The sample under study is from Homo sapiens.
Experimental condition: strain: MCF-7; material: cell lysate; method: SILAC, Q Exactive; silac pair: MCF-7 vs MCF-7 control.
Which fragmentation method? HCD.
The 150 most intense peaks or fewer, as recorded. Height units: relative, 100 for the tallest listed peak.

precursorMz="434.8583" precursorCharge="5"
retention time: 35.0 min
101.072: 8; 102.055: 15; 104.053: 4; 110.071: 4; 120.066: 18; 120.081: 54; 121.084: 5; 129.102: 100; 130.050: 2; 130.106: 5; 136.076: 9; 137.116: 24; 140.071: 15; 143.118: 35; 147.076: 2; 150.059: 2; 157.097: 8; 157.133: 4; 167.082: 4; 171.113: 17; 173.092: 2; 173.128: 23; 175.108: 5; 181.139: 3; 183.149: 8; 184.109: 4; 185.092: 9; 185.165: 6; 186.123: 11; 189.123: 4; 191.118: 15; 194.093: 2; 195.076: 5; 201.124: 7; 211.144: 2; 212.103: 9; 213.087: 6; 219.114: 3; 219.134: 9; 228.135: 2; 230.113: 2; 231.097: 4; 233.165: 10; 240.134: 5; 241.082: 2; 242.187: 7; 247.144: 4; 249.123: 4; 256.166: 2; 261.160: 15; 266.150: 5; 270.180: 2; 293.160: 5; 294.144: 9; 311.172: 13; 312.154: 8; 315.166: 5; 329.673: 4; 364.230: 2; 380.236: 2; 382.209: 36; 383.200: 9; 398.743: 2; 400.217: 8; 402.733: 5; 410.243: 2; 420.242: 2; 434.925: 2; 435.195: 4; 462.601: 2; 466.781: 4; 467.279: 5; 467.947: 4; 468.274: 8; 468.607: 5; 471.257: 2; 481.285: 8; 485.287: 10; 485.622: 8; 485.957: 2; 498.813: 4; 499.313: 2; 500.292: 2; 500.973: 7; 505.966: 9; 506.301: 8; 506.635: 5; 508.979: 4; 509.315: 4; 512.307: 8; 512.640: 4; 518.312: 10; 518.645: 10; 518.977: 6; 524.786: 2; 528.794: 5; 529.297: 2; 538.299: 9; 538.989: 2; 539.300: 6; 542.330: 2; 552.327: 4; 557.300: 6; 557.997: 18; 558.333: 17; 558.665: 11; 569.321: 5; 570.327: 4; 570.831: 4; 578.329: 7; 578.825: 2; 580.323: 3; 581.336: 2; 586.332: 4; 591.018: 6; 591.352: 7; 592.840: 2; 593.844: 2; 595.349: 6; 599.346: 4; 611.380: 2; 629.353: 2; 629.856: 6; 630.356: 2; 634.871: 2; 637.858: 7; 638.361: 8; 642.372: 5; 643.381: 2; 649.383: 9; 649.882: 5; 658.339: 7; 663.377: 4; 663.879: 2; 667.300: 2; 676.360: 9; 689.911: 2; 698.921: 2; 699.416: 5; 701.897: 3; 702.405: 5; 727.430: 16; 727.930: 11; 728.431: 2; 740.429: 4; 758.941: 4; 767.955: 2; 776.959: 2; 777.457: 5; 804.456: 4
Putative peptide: QTVAVGVIKNVEKKSGGAGKVT - 99%
Mods: none
Molecular formula: C94H168N28O30
Precursor mass error: +3.2 ppm
Intensity explained: 28%
Cleavages seen: 12 of 21
Organism: Homo sapiens
Order not shown by the fragments: Q1-T2, V3-A4, N10-E12, S15-K20
Marked peaks: 101.072 [a1], 102.055 [y1-H2O], 120.066 [y1], 201.124 [y2-H2O], 212.103 [b2-H2O], 213.087 [b2-NH3], 219.134 [y2], 228.135 [internal-AVG], 230.113 [b2], 256.166 [internal-VGV], 270.180 [internal-VAV], 311.172 [b3-H2O], 312.154 [b3-NH3], 382.209 [b4-H2O], 400.217 [b4], 402.733 [y9++], 466.781 [y10++], 467.279 [y10++ 13C], 468.274 [y14+++], 468.607 [y14+++ 13C], 471.257 [internal-KNVE], 505.966 [y15+++], 506.301 [y15+++ 13C], 506.635 [y15+++ 13C2], 538.299 [b6-H2O], 538.989 [y16+++], 539.300 [b6-H2O 13C], 557.997 [y17+++], 558.333 [y17+++ 13C], 558.665 [y17+++ 13C2], 591.018 [y18+++], 591.352 [y18+++ 13C], 637.858 [y13++], 638.361 [y13++ 13C], 676.360 [y8], 701.897 [y14++], 804.456 [y9]